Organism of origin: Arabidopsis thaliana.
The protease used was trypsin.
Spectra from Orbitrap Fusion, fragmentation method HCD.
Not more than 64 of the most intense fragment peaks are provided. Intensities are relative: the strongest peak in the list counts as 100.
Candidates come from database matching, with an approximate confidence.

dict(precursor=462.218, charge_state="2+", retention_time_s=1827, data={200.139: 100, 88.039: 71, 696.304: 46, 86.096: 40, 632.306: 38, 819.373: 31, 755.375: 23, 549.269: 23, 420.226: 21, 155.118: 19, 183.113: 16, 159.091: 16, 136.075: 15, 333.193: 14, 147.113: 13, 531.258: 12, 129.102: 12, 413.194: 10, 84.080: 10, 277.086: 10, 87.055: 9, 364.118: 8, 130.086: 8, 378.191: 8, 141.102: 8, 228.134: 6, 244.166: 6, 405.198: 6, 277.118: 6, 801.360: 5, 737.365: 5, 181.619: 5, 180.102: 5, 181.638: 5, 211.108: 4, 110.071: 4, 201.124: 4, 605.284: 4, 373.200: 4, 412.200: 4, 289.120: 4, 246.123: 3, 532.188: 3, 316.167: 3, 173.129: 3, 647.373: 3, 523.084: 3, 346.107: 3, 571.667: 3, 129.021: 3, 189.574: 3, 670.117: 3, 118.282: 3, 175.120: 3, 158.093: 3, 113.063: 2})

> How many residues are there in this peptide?
The peptide has 7 residues.

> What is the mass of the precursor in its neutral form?
Subtract 1.00728 from the m/z and multiply the result by 2: 922.421 Da.

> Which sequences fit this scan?
NIM[Oxidation]ESWK (99%)

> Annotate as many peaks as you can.
a2 200.139
y5 696.304
L/I immonium 86.096
y5-CH4SO 632.306
y4 549.269
y3 420.226
W immonium 159.091
y2 333.193
y1 147.113
y4-H2O 531.258
y1-H2O 129.102
K-NH3 immonium 84.080
int. M[Oxidation]E 277.086
a1 87.055
int. M[Oxidation]ES 364.118
y1-NH3 130.086
b2 228.134
y6^2 405.198
b2-NH3 211.108
y6-CH4SO^2 373.200
y2-NH3 316.167
int. M[Oxidation]ES-H2O 346.107